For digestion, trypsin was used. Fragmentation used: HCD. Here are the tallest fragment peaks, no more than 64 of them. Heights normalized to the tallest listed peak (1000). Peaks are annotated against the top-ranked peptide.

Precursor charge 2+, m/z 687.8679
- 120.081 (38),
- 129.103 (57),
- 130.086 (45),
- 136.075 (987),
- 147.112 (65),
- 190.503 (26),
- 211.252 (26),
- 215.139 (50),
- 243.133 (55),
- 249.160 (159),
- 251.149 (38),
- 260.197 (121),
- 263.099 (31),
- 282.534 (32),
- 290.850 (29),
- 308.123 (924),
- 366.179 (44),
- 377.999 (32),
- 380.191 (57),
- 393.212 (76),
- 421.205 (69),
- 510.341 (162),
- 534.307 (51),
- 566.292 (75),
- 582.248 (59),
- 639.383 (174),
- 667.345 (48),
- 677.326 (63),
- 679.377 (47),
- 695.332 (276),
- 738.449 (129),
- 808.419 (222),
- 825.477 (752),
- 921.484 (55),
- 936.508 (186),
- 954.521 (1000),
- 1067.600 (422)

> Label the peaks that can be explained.
147.112: y1 +K
260.197: y2 +L
510.341: y4 +HI
639.383: y5 +Q[+0.9840]
738.449: y6 +V
825.477: y7 +S
954.521: y8 +E
1067.600: y9 +I
534.307: y9^2
308.123: b3 +SGY
421.205: b4 +I
129.103: y1-H2O
130.086: y1-NH3
936.508: y8-H2O
393.212: a4
215.139: IE-CO internal
243.133: IE internal
251.149: HI internal
366.179: VQ[+0.9840]H internal
380.191: Q[+0.9840]HI internal
136.075: Y immonium

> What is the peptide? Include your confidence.
SGYIESVQ[+0.9840]HILK (99%)

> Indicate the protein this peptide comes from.
Mitochondrial genome maintenance exonuclease 1 (MGME1, Q9BQP7), residues 203 to 214.

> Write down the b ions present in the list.
b3 and b4.

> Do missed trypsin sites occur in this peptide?
There are none.